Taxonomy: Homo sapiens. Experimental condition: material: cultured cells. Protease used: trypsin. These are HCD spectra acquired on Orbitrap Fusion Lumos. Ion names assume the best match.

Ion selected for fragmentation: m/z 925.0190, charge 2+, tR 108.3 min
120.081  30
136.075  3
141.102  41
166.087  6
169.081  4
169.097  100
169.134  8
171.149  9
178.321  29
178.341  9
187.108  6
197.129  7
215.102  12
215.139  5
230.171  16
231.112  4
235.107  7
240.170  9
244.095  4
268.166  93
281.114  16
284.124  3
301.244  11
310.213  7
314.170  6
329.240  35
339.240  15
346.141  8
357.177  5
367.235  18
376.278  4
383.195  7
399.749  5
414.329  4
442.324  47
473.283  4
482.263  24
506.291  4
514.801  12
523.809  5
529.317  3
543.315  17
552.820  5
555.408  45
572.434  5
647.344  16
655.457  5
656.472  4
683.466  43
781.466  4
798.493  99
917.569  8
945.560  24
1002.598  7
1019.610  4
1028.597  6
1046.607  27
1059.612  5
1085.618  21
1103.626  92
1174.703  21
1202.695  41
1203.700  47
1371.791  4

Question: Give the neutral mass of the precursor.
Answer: Neutral mass = 2 × (m/z − 1.00728) = 1848.023 Da.

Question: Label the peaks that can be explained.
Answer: 166.087 y1, 281.114 y2, 647.344 y6, 329.240 b1, 442.324 b2, 555.408 b3, 683.466 b4, 798.493 b5, 945.560 b6, 1046.607 b7, 1103.626 b8, 1202.695 b9, 781.466 b5-NH3, 1028.597 b7-H2O, 1085.618 b8-H2O, 301.244 a1, 414.329 a2, 917.569 a6, 1174.703 a9, 141.102 int. PA-CO, 169.097 int. PA, 169.134 int. VP-CO, 187.108 int. VD-CO, 197.129 int. VP, 215.102 int. VD, 244.095 int. QD, 268.166 int. VPA, 314.170 int. VVD, 357.177 int. LQD, 367.235 int. VPAV, 482.263 int. PAVVD, 120.081 imm. F, 230.171 cleaved tag, 1203.700 b9 iso1

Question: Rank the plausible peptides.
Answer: (tmt)-VILQDFTGVPAVVDF
Estimated probability: 0.99

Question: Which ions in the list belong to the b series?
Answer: b1, b2, b3, b4, b5, b6, b7, b8 and b9.

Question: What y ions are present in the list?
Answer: y1, y2 and y6.